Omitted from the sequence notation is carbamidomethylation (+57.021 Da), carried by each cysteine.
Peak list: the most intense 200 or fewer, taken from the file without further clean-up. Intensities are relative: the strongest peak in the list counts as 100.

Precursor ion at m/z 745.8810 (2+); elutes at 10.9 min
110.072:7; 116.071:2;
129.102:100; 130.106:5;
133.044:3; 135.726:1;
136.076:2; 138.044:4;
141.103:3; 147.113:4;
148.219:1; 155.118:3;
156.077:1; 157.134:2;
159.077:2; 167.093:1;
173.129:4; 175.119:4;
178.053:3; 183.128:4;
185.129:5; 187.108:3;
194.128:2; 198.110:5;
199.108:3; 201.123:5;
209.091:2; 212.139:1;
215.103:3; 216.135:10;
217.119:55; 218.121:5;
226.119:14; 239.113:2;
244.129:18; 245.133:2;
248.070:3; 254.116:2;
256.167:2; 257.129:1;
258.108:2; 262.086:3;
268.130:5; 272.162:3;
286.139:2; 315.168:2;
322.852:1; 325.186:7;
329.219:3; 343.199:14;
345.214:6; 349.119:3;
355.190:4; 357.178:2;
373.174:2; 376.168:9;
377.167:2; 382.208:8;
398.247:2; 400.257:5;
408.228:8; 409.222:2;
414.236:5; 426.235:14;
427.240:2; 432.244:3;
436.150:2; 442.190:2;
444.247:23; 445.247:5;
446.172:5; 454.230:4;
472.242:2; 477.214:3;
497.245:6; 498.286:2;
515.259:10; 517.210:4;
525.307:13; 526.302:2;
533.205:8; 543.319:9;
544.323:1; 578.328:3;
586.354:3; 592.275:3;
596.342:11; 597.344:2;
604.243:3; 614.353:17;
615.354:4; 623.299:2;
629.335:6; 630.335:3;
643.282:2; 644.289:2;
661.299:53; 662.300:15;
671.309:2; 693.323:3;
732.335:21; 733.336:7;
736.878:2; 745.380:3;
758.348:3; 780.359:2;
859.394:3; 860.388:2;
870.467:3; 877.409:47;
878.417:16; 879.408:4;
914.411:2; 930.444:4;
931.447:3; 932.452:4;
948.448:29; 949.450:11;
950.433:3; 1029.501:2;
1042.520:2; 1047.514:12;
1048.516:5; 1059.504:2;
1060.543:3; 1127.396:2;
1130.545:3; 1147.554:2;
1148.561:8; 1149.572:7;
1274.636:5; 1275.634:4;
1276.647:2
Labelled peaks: 217.119: y2, 661.299: internal PSTCSK, 877.409: y8, 948.448: y9, 444.247: b4, 244.129: internal DK, 614.353: b6, 878.417: y8 isotope, 662.300: internal PSTCSK isotope, 343.199: b3, 426.235: b4-H2O, 525.307: b5-H2O, 1047.514: y10, 949.450: y9 isotope, 596.342: b6-H2O, 216.135: internal SK, 515.259: y10-H2O(2+), 543.319: b5, 376.168: internal CSK, 1148.561: y11, 533.205: internal PSTCS, 325.186: b3-H2O, 1149.572: y11 isotope, 345.214: y3, 201.123: internal TV, 446.172: internal PSTC, 1048.516: y10 isotope, 400.257: internal KTVA, 218.121: y2 isotope, 1274.636: b12, 414.236: y4-H2O, 445.247: b4 isotope, 268.130: internal PST-H2O, 615.354: b6 isotope, 173.129: internal TV-CO, 930.444: y9-H2O, 1275.634: b12 isotope, 432.244: y4, 349.119: internal STC, 133.044: imm(C(cam)), 262.086: internal TC, 477.214: internal TCSK, 693.323: y6, 215.103: b2, 248.070: internal CS, 931.447: y9-H2O isotope, 199.108: y2-H2O, 859.394: y8-H2O, 586.354: a6, 592.275: y5, 1130.545: y11-H2O, 272.162: internal TVA, 329.219: internal KTV, 187.108: a2, 1059.504: b10, 780.359: y7, 286.139: internal PST, 1276.647: b12 2nd isotope, 1029.501: y10-H2O, 736.878: prec-H2O(2+), 597.344: b6-H2O isotope, 377.167: internal CSK isotope, 427.240: b4-H2O isotope, 245.133: internal DK isotope, 357.178: internal APST, 436.150: internal STCS, 544.323: b5 isotope
Best candidate: VDKTVAPSTCSKPT [0.99]
Theoretical neutral mass: 1489.7446 Da | Explained intensity: 64% | Bond coverage: 11 of 13 | Neutral mass: 1489.747 Da | Residues whose order the peaks leave open: V1-D2, P13-T14

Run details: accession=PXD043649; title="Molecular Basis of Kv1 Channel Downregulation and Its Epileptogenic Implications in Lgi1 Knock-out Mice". Origin (species): Mus musculus. Digestion: trypsin. Acquisition was done on Q Exactive.